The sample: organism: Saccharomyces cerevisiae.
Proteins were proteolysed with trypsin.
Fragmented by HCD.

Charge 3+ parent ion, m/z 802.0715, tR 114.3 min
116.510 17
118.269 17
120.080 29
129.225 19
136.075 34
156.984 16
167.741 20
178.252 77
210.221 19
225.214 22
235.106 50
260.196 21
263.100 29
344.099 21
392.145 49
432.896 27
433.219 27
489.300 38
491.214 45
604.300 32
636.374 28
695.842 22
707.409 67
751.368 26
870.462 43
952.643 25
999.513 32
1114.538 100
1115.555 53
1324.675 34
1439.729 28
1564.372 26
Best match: N[+0.9840]FEVLFLTDPIDEYAFTQLK, 0.95
Modified residues: deamidation on N1
Elemental formula: C114H166N22O35
Calculated monoisotopic mass: 2403.1886 Da
Error: +1.7 ppm
Intensity explained: 63%
Cleavages seen: 14 of 19
Stretches of unproven order: N1-F2, L7-T8, P10-I11, T17-Q18, L19-K20
Assigned peaks: 120.080 = imm F | 136.075 = imm Y | 235.106 = a2 | 260.196 = y2 | 263.100 = b2 | 392.145 = b3 | 489.300 = y4 | 491.214 = b4 | 604.300 = b5 | 636.374 = y5 | 707.409 = y6 | 751.368 = b6 | 870.462 = y7 | 999.513 = y8 | 1114.538 = y9 | 1324.675 = y11 | 1439.729 = y12